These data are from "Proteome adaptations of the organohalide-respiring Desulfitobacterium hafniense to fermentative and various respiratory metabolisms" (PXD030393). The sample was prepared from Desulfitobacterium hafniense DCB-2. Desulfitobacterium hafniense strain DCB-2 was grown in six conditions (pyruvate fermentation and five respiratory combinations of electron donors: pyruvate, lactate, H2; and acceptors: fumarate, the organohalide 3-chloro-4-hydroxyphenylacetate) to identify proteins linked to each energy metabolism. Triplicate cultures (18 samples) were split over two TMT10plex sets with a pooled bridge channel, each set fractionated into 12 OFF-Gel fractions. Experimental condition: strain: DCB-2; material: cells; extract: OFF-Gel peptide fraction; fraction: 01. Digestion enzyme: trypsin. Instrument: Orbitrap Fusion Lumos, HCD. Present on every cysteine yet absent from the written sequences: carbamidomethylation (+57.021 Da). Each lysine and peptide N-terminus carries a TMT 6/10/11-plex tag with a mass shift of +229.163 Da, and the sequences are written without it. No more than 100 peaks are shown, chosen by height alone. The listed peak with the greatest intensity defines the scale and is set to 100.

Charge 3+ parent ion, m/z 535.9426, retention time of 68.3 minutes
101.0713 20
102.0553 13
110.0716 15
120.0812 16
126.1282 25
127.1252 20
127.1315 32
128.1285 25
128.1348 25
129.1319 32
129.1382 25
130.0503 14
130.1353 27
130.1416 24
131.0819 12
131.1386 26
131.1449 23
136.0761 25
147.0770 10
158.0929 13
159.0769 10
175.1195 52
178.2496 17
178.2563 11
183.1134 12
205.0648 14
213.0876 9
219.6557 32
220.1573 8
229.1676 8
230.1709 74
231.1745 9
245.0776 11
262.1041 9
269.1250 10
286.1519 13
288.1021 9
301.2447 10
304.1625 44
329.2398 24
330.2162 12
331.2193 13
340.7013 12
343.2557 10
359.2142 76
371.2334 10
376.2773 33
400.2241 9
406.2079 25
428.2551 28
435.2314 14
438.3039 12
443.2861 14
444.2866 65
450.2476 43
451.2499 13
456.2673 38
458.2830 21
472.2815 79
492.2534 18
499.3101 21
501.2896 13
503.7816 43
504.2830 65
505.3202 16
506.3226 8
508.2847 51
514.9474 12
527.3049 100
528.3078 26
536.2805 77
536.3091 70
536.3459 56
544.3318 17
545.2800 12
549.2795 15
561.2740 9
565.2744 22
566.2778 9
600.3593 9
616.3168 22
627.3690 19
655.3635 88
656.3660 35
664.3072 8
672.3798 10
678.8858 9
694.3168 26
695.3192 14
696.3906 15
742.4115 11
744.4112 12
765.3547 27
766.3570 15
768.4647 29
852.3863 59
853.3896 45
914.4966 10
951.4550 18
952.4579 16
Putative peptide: EPAQVSAEDFQR
How sure: high
Next best: none in contention
PTMs: only the fixed ones
Molecular formula: C66[13C]4H109N18[15N]O24
Theoretical neutral mass: 1604.7997 Da
Error: +3.9 ppm
Explained intensity: 49%
Backbone bonds with an ion: 10 of 11
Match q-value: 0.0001
Source protein: tRNA pseudouridine synthase B (truB, B8FR03)
Organism: Desulfitobacterium hafniense
Stretches of unproven order: F10-Q11
Matched peaks: 101.0713 is imm(Q), 102.0553 is imm(E), 120.0812 is imm(F), 126.1282 is reporter, 127.1252 is reporter, 127.1315 is reporter, 128.1285 is reporter, 128.1348 is reporter, 129.1319 is reporter, 129.1382 is reporter, 130.1353 is reporter, 130.1416 is reporter, 131.1386 is reporter, 131.1449 is reporter, 158.0929 is y1-17, 175.1195 is y1, 230.1709 is cleaved tag, 231.1745 is cleaved tag isotope, 286.1519 is y2-17, 331.2193 is a1, 359.2142 is b1, 450.2476 is y3, 451.2499 is y3 isotope, 456.2673 is b2, 499.3101 is a3, 527.3049 is b3, 528.3078 is b3 isotope, 565.2744 is y4, 566.2778 is y4 isotope, 627.3690 is a4, 655.3635 is b4, 656.3660 is b4 isotope, 694.3168 is y5, 695.3192 is y5 isotope, 765.3547 is y6, 766.3570 is y6 isotope, 852.3863 is y7, 853.3896 is y7 isotope, 951.4550 is y8, 952.4579 is y8 isotope